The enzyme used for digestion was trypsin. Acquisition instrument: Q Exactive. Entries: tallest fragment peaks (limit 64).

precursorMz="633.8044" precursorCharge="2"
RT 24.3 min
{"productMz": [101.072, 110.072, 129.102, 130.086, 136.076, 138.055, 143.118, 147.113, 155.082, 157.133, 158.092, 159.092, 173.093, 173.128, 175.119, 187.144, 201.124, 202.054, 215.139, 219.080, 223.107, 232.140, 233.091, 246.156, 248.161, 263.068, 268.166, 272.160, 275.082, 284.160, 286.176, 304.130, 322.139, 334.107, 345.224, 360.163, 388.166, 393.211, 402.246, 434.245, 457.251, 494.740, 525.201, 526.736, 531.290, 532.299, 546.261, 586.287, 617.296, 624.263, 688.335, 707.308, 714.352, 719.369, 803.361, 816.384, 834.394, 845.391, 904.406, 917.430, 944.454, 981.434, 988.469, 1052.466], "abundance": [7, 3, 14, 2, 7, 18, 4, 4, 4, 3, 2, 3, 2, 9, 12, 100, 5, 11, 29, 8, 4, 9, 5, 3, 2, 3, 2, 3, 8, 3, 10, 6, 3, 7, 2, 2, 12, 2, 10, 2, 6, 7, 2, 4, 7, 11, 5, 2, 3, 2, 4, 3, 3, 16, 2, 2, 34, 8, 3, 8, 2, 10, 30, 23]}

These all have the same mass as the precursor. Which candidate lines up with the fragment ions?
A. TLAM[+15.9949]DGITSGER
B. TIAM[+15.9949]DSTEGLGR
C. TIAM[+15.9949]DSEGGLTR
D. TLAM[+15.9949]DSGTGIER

Best fit: B
Counting the matched b and y ions gives 8 for A, 12 for B, 8 for C and 8 for D.

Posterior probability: 0.99
Identified fragments: 187.144 is a2; 834.394 is y8; 988.469 is y10-CH4SO; 215.139 is b2; 1052.466 is y10; 719.369 is y7; 175.119 is y1; 402.246 is y4; 981.434 is y9; 286.176 is b3; 232.140 is y2; 917.430 is y9-CH4SO; 219.080 is int. AM[+15.9949]; 494.740 is y10-CH4SO++; 334.107 is int. AM[+15.9949]D; 531.290 is y5; 526.736 is y10++; 263.068 is int. M[+15.9949]D; 816.384 is y8-H2O; 158.092 is y1-NH3; 345.224 is y3; 268.166 is b3-H2O
Apparently also in the isolation window: YSAVMQEPGQR, charge 2, m/z 633.30; its peaks: 322.139 is b3; 457.251 is y4; 714.352 is y6; 845.391 is y7